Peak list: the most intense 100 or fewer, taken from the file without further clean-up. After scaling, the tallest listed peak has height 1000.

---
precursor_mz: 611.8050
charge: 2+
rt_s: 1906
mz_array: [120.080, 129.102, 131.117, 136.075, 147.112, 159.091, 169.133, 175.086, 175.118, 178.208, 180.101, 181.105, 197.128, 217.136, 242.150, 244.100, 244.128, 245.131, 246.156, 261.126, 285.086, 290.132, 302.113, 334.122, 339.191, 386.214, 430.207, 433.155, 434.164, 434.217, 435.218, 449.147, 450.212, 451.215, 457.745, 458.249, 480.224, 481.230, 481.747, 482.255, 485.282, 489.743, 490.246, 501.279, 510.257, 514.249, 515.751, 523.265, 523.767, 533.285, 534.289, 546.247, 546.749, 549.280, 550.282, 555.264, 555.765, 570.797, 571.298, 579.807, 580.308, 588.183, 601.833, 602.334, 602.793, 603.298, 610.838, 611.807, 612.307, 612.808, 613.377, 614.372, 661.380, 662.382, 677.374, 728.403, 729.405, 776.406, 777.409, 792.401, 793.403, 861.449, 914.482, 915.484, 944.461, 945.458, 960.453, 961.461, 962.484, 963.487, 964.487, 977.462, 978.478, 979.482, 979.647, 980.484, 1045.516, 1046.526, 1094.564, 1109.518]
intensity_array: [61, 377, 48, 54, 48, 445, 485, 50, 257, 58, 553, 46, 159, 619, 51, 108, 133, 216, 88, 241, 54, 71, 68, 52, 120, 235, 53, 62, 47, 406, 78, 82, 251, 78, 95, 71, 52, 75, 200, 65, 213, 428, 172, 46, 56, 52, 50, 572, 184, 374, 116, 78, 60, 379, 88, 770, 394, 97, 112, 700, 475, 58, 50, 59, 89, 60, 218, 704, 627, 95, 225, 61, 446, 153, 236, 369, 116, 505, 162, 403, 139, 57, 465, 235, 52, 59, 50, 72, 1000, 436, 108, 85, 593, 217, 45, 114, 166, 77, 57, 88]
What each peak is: [(555.264, "y9++"), (611.807, "prec++"), (579.807, "prec-CH4SO++"), (612.307, "prec++ M+1"), (217.136, "a2"), (978.478, "y8"), (523.265, "y9-CH4SO++"), (580.308, "prec-CH4SO++ M+1"), (914.482, "y8-CH4SO"), (159.091, "immonium W"), (489.743, "y8++"), (792.401, "y7"), (555.765, "y9++ M+1"), (549.280, "y5"), (728.403, "y7-CH4SO"), (175.118, "y1"), (450.212, "y4"), (677.374, "y6"), (915.484, "y8-CH4SO M+1"), (386.214, "y4-CH4SO"), (613.377, "y6-CH4SO"), (979.482, "y8 M+1"), (245.131, "b2"), (485.282, "y5-CH4SO"), (523.767, "y9-CH4SO++ M+1"), (490.246, "y8++ M+1"), (1045.516, "y9-CH4SO"), (793.403, "y7 M+1"), (339.191, "y6++"), (729.405, "y7-CH4SO M+1"), (980.484, "y8 M+2"), (612.808, "prec++ M+2"), (457.745, "y8-CH4SO++"), (1109.518, "y9"), (246.156, "y2"), (550.282, "y5 M+1"), (977.462, "b8"), (451.215, "y4 M+1"), (1046.526, "y9-CH4SO M+1"), (481.230, "y8-NH3++"), (961.461, "y8-NH3"), (458.249, "y8-CH4SO++ M+1"), (433.155, "int(MWD)"), (430.207, "int(WDK)"), (480.224, "b8-H2O++")]
Candidates:
1. IMWDKVGM[Oxidation]AR | 0.75
2. IM[Oxidation]WDKVGMAR | 0.25
Protein match: succinate dehydrogenase (Fjoh_0676, A5FM52) | Location: 537-546 | Measured neutral mass: 1221.595 Da

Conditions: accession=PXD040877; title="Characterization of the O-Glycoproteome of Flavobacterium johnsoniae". Source organism: Flavobacterium johnsoniae UW101. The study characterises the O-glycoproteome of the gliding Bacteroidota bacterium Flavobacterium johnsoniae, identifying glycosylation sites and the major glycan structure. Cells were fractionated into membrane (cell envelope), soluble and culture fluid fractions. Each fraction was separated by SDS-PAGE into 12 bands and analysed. Sample details: strain: UW101; extract: SDS-PAGE gel bands, trypsin digest. Peptides were produced with trypsin as the protease. Spectra from Orbitrap Fusion Lumos.